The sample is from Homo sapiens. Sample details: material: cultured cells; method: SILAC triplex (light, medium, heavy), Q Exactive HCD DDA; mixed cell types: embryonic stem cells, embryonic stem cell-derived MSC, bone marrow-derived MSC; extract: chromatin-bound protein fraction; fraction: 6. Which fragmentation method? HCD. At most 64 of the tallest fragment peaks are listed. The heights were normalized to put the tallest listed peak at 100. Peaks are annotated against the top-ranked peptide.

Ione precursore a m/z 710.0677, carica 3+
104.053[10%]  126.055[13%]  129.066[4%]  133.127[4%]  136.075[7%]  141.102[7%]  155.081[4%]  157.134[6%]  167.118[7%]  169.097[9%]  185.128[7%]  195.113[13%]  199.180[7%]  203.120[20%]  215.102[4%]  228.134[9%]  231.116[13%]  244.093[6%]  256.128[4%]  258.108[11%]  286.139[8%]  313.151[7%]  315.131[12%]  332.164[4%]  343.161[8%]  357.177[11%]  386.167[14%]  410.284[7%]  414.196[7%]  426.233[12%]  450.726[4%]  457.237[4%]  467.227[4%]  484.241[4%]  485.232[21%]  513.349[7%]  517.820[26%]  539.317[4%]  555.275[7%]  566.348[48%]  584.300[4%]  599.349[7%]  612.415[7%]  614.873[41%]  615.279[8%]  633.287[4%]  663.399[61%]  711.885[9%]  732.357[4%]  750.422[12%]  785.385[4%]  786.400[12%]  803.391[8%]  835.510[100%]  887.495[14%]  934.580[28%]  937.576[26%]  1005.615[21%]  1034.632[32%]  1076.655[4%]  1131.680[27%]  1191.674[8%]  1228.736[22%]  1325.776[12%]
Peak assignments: y4 = 513.349; y5 = 612.415; y8 = 937.576; y9 = 1034.632; y9^2 = 517.820; y10 = 1131.680; y10^2 = 566.348; y11 = 1228.736; y11^2 = 614.873; y12 = 1325.776; y12^2 = 663.399; b2 = 231.116; b3 = 332.164; b6 = 633.287; b7 = 732.357; b8 = 803.391; b6-H2O = 615.279; b8-H2O = 785.385; a2 = 203.120; AP-CO internal = 141.102; PP-CO internal = 167.118; AP internal = 169.097; PP internal = 195.113; immonium M = 104.053
Best hit: MVTATEVAPPPPPVEVPIRK
Est. probability: 99%
PTMs: none
Elemental formula: C97H162N24O27S
Calculated monoisotopic mass: 2127.1762 Da
Share of listed intensity explained: 49%
From protein: Chromodomain-helicase-DNA-binding protein 4 (CHD4, Q14839)
Position in protein: 240-259
Taxon: Homo sapiens
Measured neutral mass: 2127.181 Da
Stretches of unproven order: M1-V2, A4-E6, P13-E15, P17-K20